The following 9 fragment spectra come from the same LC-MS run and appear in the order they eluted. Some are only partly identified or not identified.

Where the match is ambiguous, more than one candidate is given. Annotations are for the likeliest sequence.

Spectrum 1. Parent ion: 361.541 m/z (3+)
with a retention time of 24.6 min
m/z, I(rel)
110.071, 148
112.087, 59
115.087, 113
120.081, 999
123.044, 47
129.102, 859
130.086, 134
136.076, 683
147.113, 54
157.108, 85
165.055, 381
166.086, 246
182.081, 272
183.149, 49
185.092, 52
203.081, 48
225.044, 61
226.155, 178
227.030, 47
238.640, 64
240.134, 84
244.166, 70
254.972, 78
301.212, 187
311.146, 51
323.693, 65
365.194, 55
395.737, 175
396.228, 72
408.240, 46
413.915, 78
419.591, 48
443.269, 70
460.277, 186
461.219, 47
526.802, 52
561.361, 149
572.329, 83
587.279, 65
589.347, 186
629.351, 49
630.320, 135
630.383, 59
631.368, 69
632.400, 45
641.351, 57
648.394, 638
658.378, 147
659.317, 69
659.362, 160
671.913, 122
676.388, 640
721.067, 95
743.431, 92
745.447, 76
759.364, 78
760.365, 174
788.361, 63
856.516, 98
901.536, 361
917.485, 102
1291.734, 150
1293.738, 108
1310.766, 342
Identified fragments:
136.076,immonium Y
676.388,b5
648.394,a5
901.536,b7
182.081,y1
659.362,b5-NH3
658.378,b5-H2O
157.108,b2^2
572.329,b4-NH3
238.640,b3^2
112.087,immonium R-NH3
Interpretation: RRYLSPKY
Posterior probability: 0.95
Species: Homo sapiens | Order not shown by the fragments: L4-S5, P6-K7

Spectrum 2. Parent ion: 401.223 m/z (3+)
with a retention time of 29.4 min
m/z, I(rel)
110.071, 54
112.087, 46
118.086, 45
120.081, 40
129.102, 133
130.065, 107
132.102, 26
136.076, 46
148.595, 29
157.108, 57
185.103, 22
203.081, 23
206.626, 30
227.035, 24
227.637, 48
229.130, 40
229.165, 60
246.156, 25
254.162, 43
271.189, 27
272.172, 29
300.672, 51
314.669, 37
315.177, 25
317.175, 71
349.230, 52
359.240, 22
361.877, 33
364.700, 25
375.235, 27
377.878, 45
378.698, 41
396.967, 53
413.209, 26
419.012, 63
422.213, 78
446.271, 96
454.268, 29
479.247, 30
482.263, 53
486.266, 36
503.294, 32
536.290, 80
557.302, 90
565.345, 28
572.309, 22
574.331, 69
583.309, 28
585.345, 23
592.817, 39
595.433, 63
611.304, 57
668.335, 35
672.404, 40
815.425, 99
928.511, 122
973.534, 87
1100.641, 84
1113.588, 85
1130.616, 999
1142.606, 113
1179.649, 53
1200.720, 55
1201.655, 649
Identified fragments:
1201.655,parent
446.271,y4
557.302,y5-NH3
422.213,b6^2
574.331,y5
611.304,b4-NH3
157.108,b2^2
482.263,b3-NH3
112.087,immonium R-NH3
378.698,b5^2
229.130,y2-NH3
314.669,b4^2
148.595,b2-NH3^2
413.209,b6-H2O^2
246.156,y2
359.240,y3
Interpretation: RRWEQSLRA
Posterior probability: 0.98
Species: Homo sapiens | Order not shown by the fragments: W3-E4, R8-A9

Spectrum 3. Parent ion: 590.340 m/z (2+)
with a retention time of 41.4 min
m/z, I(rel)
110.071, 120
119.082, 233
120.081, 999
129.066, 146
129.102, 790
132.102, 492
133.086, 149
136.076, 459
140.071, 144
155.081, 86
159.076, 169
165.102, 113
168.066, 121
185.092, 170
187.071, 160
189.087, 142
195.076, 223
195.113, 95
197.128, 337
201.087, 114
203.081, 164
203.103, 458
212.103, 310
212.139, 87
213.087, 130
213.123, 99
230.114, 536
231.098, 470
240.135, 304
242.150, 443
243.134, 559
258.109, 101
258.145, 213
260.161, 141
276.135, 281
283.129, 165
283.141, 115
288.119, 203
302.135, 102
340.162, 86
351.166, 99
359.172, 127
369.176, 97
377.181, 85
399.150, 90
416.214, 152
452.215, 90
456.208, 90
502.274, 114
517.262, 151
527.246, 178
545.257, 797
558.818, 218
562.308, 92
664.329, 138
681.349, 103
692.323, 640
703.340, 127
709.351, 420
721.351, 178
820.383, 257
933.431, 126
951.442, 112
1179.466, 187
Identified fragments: no assignments
Interpretation: unassigned

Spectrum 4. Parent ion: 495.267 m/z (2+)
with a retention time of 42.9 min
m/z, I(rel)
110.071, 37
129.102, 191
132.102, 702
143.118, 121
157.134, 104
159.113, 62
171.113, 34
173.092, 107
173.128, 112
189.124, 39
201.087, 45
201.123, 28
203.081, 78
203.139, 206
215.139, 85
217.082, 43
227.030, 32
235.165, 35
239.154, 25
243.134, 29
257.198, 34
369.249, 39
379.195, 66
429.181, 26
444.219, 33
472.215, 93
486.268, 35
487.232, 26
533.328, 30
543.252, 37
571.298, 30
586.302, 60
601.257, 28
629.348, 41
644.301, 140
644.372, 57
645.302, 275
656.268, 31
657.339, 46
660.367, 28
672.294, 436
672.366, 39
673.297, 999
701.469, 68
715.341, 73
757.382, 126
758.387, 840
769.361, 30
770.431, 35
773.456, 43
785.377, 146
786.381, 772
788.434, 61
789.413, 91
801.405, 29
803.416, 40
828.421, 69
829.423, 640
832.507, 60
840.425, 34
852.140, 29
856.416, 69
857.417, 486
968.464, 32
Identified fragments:
132.102,y1
757.382,b7
215.139,y2-H2O
379.195,b7^2
217.082,b2
773.456,y7
486.268,b4
840.425,b8-H2O
660.367,y6
Interpretation: SEIRGDVTI
Posterior probability: 0.65
Competing matches: SELRSVEGL (0.10)
Different peptides fit this precursor.

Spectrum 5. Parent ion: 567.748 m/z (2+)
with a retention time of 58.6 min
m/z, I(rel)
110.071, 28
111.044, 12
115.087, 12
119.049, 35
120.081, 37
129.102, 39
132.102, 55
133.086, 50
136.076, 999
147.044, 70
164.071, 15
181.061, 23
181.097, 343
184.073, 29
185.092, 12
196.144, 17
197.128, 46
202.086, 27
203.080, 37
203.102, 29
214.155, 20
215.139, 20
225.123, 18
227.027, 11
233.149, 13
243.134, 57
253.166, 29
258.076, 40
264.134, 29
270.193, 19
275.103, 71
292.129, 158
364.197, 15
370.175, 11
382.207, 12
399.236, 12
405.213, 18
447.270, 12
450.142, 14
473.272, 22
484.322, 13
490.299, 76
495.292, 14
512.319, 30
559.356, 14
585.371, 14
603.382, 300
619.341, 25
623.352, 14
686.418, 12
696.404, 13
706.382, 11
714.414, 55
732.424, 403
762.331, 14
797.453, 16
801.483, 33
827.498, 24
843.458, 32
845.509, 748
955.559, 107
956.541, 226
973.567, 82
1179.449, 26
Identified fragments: no assignments
Interpretation: not identified

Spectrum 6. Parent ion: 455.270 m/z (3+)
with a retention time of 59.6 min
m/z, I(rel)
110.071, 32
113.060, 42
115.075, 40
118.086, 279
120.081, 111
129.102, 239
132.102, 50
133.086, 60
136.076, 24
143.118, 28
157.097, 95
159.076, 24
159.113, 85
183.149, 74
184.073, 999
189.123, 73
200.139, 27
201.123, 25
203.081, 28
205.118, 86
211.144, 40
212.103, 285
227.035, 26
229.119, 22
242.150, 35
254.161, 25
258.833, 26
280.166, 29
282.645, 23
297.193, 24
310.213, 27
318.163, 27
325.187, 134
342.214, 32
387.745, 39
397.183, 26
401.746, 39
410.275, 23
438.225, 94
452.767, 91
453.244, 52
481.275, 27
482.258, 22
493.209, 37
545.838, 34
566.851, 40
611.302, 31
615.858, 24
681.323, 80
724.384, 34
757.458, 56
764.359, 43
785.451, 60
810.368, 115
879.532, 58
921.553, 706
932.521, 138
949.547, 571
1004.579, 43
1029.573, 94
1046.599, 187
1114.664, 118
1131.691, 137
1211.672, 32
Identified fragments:
921.553,a7
949.547,b7
118.086,y1
1046.599,b8
932.521,b7-NH3
120.081,immonium F
1029.573,b8-NH3
452.767,y8^2
205.118,y2
785.451,b6-NH3
401.746,b6^2
Interpretation: RRFRSVFPLSV
Posterior probability: 0.95
Species: Homo sapiens | Order not shown by the fragments: R1-F3, R4-V6

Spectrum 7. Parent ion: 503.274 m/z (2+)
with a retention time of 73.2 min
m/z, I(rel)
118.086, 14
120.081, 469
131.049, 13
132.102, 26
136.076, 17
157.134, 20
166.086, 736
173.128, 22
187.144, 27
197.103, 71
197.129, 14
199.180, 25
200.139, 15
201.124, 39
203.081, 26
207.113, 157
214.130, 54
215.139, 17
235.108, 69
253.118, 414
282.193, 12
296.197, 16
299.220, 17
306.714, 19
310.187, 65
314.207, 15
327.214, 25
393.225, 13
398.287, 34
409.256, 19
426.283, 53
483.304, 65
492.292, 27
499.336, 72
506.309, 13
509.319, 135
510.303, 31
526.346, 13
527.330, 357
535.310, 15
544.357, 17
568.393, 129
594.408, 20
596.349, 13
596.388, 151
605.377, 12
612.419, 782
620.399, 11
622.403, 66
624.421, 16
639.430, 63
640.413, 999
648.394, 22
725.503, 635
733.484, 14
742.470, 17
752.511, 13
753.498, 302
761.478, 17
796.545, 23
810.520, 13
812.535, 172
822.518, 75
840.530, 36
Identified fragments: no assignments
Interpretation: none found
Several fragments fit a peptide of similar m/z: GRIVTLISF/2 at m/z 503.31, with y1 166.086, b2 214.130, y2 253.118, b3 327.214, b4 426.283, b5 527.330, b6 640.413, b7 753.498, b8 840.530

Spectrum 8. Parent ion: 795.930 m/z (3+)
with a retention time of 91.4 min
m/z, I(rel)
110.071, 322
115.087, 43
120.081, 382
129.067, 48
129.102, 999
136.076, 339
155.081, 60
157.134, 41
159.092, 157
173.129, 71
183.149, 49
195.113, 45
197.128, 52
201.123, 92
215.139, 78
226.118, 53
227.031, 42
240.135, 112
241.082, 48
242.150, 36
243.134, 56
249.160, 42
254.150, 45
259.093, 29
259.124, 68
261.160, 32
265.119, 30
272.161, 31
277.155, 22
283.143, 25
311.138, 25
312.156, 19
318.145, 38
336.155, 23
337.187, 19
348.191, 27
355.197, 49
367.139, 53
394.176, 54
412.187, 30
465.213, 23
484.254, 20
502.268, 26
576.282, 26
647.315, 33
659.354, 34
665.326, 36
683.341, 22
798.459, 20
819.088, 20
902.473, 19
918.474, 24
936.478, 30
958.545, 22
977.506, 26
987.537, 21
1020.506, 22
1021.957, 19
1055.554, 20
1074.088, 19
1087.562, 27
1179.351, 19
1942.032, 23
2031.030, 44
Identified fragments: no assignments
Interpretation: no reliable match

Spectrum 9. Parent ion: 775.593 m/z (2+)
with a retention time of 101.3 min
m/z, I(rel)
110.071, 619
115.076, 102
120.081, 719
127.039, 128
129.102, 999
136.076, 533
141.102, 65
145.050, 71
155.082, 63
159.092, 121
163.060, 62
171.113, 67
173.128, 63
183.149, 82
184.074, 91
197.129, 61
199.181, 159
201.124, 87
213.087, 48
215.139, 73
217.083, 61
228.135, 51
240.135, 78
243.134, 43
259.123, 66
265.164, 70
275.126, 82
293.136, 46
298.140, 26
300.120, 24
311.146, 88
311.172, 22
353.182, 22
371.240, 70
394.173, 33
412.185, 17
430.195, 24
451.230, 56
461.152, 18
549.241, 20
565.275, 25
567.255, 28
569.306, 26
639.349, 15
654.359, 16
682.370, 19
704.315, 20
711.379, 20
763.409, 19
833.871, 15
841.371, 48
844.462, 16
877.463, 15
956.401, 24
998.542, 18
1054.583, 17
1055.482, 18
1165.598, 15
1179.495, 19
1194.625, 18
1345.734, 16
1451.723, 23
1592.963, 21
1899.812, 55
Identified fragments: no assignments
Interpretation: no confident match

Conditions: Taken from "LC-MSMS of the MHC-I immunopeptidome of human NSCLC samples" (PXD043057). Species: Homo sapiens. Conditions of this sample: material: lung tumor tissue; clinical group: non-small cell lung carcinoma; extract: MHC class I immunoprecipitation (W6/32), eluted peptides. Which protease was used? None; the peptides were measured undigested. MS/MS acquired on orbitrap.